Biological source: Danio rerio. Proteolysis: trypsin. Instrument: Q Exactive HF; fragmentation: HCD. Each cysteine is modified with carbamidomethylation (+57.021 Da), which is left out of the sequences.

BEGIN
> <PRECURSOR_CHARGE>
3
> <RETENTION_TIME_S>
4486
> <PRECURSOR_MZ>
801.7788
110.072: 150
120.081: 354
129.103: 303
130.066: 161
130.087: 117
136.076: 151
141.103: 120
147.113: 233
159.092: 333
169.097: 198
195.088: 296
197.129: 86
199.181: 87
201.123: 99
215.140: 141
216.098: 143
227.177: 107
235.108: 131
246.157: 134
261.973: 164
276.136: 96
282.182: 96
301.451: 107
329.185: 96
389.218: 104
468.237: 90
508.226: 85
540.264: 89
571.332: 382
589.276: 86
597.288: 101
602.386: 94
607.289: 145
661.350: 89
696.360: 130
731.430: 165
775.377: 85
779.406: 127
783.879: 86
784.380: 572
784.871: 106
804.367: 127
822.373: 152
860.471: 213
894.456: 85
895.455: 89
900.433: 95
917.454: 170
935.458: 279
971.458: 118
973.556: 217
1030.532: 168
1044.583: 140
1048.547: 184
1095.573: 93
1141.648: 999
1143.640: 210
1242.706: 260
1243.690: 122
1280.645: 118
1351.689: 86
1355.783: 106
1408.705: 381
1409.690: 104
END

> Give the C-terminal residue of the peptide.
K, lysine.

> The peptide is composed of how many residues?
It contains 22 residues.

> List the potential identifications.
{"QFLW[Dioxidation]GSALLITPALEEGVTVVK": 0.90}

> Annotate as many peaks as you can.
* 147.113 = y(1)
* 602.386 = y(6)
* 731.430 = y(7)
* 860.471 = y(8)
* 973.556 = y(9)
* 1044.583 = y(10)
* 1141.648 = y(11)
* 571.332 = y(11)²⁺
* 1242.706 = y(12)
* 1355.783 = y(13)
* 276.136 = b(2)
* 389.218 = b(3)
* 607.289 = b(4)
* 822.373 = b(7)
* 935.458 = b(8)
* 1048.547 = b(9)
* 129.103 = y(1)-H2O
* 130.087 = y(1)-NH3
* 215.140 = y(4)-NH3²⁺
* 589.276 = b(4)-H2O
* 804.367 = b(7)-H2O
* 917.454 = b(8)-H2O
* 1030.532 = b(9)-H2O
* 141.103 = internal-PA-CO
* 169.097 = internal-PA
* 199.181 = internal-LL-CO
* 201.123 = internal-VT
* 216.098 = internal-GSA
* 227.177 = internal-LL
* 282.182 = internal-PAL
* 329.185 = internal-GSAL
* 540.264 = internal-PALEE
* 597.288 = internal-PALEEG
* 120.081 = imm(F)
* 159.092 = imm(W)